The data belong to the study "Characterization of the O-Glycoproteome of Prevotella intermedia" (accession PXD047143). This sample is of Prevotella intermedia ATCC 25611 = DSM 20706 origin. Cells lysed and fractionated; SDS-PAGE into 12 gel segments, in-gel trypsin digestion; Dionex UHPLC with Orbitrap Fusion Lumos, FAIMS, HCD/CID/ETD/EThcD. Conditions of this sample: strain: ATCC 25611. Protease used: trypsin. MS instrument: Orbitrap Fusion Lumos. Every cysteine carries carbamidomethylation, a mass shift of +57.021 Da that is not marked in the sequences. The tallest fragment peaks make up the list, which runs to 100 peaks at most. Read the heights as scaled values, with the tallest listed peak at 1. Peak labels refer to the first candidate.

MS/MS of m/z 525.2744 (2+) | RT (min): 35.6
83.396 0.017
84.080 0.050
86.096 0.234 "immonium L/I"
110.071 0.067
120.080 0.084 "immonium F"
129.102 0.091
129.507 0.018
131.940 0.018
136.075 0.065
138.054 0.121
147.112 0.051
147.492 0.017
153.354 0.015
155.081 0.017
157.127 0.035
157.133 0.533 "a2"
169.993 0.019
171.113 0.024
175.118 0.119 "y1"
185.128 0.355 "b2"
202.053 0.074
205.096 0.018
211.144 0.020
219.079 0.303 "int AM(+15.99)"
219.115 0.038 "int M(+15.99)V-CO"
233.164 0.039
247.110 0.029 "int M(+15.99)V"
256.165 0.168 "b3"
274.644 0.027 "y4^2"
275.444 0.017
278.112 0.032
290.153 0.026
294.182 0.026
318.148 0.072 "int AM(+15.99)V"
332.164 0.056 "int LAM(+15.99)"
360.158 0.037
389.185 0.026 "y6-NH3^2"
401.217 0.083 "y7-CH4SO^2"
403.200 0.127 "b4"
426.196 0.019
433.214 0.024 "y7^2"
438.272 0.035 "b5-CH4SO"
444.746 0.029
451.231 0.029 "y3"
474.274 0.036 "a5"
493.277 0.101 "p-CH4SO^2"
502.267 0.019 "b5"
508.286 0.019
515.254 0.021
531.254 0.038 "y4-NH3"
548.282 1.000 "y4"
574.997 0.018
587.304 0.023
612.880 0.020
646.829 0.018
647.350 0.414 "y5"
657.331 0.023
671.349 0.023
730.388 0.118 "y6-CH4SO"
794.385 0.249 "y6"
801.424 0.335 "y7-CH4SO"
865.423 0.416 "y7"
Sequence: ALAM(+15.99)VPFER
Assignment confidence: 99%
PTMs: oxidation on M4
Molecular formula: C47H76N12O13S
Calculated monoisotopic mass: 1048.5376 Da
Mass error: -3.1 ppm
Backbone bonds with an ion: 6 of 8
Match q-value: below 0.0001
Neutral mass: 1048.534 Da
Stretches of unproven order: A1-L2, F7-E8